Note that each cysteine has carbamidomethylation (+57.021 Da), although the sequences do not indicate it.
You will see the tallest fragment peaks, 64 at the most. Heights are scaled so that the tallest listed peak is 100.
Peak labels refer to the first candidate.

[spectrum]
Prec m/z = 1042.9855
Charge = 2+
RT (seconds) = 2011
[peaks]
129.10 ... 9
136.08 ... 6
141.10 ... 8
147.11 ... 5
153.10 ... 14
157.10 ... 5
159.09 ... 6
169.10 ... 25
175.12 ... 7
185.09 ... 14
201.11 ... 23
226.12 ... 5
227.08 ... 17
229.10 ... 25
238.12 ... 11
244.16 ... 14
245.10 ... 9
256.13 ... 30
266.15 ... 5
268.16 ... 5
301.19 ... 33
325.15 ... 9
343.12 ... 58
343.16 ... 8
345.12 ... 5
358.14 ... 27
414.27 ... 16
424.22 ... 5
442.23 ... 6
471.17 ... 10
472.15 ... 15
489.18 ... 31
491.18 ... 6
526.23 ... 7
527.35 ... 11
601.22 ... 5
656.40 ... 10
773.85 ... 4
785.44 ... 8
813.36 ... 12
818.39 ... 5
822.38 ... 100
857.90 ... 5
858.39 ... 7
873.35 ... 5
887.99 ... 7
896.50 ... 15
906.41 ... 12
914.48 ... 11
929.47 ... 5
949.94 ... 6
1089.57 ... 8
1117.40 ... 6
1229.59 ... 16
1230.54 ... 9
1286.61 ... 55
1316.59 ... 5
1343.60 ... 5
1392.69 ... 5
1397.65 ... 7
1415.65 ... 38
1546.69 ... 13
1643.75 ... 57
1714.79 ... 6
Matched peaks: y1-H2O (129.10); y1 (147.11); int. SP-CO (157.10); b2-H2O (169.10); int. SP (185.09); int. PM-CO (201.11); int. PM (229.10); y2 (244.16); b3-H2O (256.13); int. PAP (266.15); int. LGP (268.16); y3 (301.19); int. SSPA (343.16); int. PME (358.14); y4 (414.27); b5-H2O (424.22); b5 (442.23); int. PAPME (526.23); y5 (527.35); int. PMEGGE (601.22); y6 (656.40); y14^2+ (773.85); y7 (785.44); y15-H2O^2+ (813.36); y15^2+ (822.38); y16^2+ (857.90); y16^2+ iso1 (858.39); y17^2+ (906.41); y8 (914.48); y18^2+ (949.94); y11 (1229.59); y12 (1286.61); y13-H2O (1397.65); y13 (1415.65); y14 (1546.69); y15 (1643.75); y16 (1714.79)
Match: VSSPAPMEGGEEEEELLGPK (almost certain)
Modifications: none | Elemental formula: C88H141N21O35S | Error: -2.6 ppm | Backbone bonds with an ion: 16 of 19 | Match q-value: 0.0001 | Species: Homo sapiens | Neutral mass: 2083.956 Da | Residues whose order the peaks leave open: V1-S2, G10-E12

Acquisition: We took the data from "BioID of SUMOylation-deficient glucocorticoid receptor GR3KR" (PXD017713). The sample comes from Homo sapiens. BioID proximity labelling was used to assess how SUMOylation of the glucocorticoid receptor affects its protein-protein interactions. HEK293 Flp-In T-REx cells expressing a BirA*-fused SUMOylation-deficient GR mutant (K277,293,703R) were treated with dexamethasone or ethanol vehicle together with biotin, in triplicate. The enzyme used for digestion was trypsin. Note that the data were acquired on LTQ Orbitrap Elite with HCD fragmentation.